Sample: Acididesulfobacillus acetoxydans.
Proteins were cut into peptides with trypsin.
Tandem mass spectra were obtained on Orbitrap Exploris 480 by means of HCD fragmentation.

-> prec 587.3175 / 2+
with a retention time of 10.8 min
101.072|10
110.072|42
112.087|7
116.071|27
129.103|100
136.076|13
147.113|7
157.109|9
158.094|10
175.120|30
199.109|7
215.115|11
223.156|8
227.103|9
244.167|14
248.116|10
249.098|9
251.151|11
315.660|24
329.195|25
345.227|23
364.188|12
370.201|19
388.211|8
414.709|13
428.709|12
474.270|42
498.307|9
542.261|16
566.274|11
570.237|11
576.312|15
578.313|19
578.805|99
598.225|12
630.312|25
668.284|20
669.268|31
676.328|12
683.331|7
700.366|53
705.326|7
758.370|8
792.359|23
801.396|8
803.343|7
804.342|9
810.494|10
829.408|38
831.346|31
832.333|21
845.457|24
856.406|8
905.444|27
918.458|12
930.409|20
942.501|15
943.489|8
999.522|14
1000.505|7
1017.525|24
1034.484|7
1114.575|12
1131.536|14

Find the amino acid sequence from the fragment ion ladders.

Precursor: m/z 587.3175; charge: 2+; neutral mass: 1172.620 Da.

y-ion ladder, read starting at the C-terminus, from H2O plus a proton (19.018):
y1 175.120: +156.102 = R
y3 345.227: +170.107 = a gap that fits A + V, or G + L/I (order open)
y4 474.270: +129.043 = E
y6 676.328: +202.058 = a gap that fits A + M, or C + V, or D + S (order open)
y8 918.458: +242.130 = a gap that fits E + L/I, or K + N (order open)
y9 1017.525: +99.067 = V
The last y ion falls 156.10 short of MH+, which corresponds to R

b ions, from the N-terminus, starting at a proton (1.007):
b 498.307: +497.300 = an unassigned stretch
b 700.366: +202.059 = a gap that fits A + M, or C + V, or D + S (order open)
b 829.408: +129.042 = E
b 942.501: +113.093 = L/I
b 999.522: +57.021 = G
Last b -> MH+ - H2O (whole peptide): 156.10 = R

The steps fix RV[gap 242.130][gap 202.059]ELGR, where a mass stands for residues that they leave open. Read L as L or I.

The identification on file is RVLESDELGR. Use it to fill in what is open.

242.130 = LE (calculated 242.127)
202.059 = SD (calculated 202.059)
Total: 1172.615 Da calculated, 1172.620 Da from the precursor.

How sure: confident
Peak labels: 112.087 is imm. R-NH3, 157.109 is y(1)-H2O, 158.094 is y(1)-NH3, 175.120 is y(1), 215.115 is y(2)-NH3, 345.227 is y(3), 474.270 is y(4), 498.307 is b(4), 578.313 is precursor-H2O++, 578.805 is precursor-NH3++, 676.328 is y(6), 700.366 is b(6), 829.408 is b(7), 918.458 is y(8), 942.501 is b(8), 999.522 is b(9), 1000.505 is y(9)-NH3, 1017.525 is y(9)
Likely also present: HLHQNPELSYHEEK, charge 3, m/z 587.62; its peaks: 147.113 is y(1), 251.151 is b(2), 388.211 is b(3), 542.261 is y(4), 630.312 is b(5), 705.326 is y(5), 792.359 is y(6), 856.406 is b(7), 905.444 is y(7), 1034.484 is y(8), 1131.536 is y(9)